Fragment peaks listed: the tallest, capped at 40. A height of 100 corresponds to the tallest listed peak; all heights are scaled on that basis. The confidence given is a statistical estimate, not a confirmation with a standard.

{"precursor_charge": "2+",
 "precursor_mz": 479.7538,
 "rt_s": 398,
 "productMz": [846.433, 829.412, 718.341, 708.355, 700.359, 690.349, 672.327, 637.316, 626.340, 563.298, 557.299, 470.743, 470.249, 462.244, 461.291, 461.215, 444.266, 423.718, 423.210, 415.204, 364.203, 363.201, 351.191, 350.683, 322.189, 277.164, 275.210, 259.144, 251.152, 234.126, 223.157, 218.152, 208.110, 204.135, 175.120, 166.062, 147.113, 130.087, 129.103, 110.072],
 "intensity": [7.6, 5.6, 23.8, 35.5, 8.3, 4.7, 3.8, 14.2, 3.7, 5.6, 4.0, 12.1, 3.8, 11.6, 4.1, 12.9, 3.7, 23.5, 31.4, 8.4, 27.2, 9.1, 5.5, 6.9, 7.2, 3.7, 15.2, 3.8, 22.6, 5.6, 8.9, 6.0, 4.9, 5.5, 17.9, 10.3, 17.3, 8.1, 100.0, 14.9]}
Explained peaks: [(147.113, "y1 +K"), (204.135, "y2 +G"), (637.316, "y7"), (708.355, "y8 +A"), (423.210, "y9++ +H"), (251.152, "b2 +LH"), (322.189, "b3 +A"), (129.103, "y1-H2O"), (130.087, "y1-NH3"), (690.349, "y8-H2O"), (223.157, "a2"), (470.743, "precursor-H2O++"), (110.072, "immonium H")]
Likeliest peptide: LHASSGTTGK (prob. 50%); IHASSGTTGK (prob. 50%)
The I/L forms fit the peaks equally well.

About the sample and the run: Species in the dataset: Nitratidesulfovibrio vulgaris str. Hildenborough and Methanococcus maripaludis S2. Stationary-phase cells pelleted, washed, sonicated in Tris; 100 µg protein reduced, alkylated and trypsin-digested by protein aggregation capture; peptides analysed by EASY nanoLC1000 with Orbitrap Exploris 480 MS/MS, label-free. Recorded for this sample: material: whole cells; medium: CCMA medium, anaerobic, 37 °C; time: stationary phase. The sample was digested using trypsin. Instrument: Orbitrap Exploris 480 (fragmentation by HCD).